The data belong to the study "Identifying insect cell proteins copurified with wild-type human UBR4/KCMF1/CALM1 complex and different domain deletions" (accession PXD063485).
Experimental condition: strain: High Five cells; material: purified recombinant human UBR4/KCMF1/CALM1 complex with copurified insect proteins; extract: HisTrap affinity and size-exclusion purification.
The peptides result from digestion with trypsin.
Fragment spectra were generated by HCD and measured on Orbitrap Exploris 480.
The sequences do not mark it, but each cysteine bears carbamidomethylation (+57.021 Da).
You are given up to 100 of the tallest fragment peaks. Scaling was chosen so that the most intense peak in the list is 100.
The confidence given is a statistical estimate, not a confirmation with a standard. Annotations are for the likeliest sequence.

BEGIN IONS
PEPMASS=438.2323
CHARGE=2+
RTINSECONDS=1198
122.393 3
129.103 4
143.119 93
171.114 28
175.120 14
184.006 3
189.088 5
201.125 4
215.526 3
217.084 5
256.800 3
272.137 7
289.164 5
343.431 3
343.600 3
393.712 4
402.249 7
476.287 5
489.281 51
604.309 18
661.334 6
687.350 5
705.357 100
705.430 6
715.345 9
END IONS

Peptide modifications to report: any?
No modification to report.

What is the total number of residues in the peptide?
Length: 8 residues.

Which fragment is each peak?
y1 175.120, y2 289.164, y3 402.249, y4 489.281, y5 604.309, y6 705.357, b2 171.114, y2-NH3 272.137, y6-H2O 687.350, y7-H2O++ 393.712, a2 143.119, internal TD-CO 189.088, internal VT 201.125, internal TD 217.084

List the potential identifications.
AVTDSINR
Reliability: 99%
Close rivals: none